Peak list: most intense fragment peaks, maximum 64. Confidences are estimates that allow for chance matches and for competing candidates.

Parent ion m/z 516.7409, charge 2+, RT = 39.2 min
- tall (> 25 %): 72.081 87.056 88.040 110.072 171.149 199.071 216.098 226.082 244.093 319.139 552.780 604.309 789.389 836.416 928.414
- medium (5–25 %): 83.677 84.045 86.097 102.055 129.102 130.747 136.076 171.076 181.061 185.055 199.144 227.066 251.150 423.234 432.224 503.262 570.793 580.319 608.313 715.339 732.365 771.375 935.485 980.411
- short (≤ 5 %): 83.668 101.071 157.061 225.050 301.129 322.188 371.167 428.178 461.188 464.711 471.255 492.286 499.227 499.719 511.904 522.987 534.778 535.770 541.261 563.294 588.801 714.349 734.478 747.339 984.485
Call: NEGQTALHY
Probability correct: 0.99
Modified residues: none
Calculated mass: 1031.4672 Da
Species: Homo sapiens
Observed mass: 1031.467 Da
Residues the ladder does not order: N1-E2, H8-Y9
Peaks accounted for: 319.139 y2, 432.224 y3, 503.262 y4, 604.309 y5, 732.365 y6, 789.389 y7, 244.093 b2, 301.129 y2-H2O, 715.339 y6-NH3, 771.375 y7-H2O, 226.082 b2-H2O, 227.066 b2-NH3, 87.056 a1, 216.098 a2, 251.150 internal LH, 322.188 internal ALH, 423.234 internal TALH, 84.045 immonium E-H2O, 86.097 immonium L/I, 101.071 immonium Q, 102.055 immonium E, 110.072 immonium H, 136.076 immonium Y

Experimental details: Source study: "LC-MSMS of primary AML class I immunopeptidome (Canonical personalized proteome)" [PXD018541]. Source organism: Homo sapiens. Sample conditions: material: leukemic blasts; clinical group: acute myeloid leukemia; extract: MHC class I peptides. Digestion protocol: none (no protease). The mass spectrometer was Q Exactive HF.